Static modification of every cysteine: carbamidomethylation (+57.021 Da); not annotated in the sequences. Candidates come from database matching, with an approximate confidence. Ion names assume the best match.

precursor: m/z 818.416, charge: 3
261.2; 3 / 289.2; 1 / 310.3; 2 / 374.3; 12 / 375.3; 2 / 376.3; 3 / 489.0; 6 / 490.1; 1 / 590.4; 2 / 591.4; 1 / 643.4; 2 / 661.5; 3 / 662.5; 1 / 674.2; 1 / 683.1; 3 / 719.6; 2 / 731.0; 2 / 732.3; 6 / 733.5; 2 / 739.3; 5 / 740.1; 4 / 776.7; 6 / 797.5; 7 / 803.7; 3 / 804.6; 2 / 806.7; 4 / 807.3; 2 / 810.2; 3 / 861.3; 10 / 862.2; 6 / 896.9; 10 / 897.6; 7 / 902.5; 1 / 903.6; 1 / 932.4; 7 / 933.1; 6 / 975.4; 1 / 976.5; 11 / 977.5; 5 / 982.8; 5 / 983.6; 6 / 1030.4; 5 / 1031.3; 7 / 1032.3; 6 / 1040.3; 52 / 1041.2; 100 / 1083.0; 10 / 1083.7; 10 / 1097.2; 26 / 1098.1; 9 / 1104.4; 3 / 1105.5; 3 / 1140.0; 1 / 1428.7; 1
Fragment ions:
261.2,b2+
374.3,b3+
375.3,b3+ iso1
489.0,y9++
739.3,b13++
861.3,y8-H2O+
862.2,y8-H2O+ iso1
976.5,y9+
977.5,y9+ iso1
1040.3,y19++
1097.2,y20++
Leading candidate: M[Oxidation]IIPANINHTNLEPMCIGIASK (tentative, 60%)

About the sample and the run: The study's record names Synechococcus sp. and Picosynechococcus sp. PCC 7002. Digest: trypsin. Acquisition was done on Q Exactive HF-X. Fragment masses are of low resolution, good to about 0.5 m/z.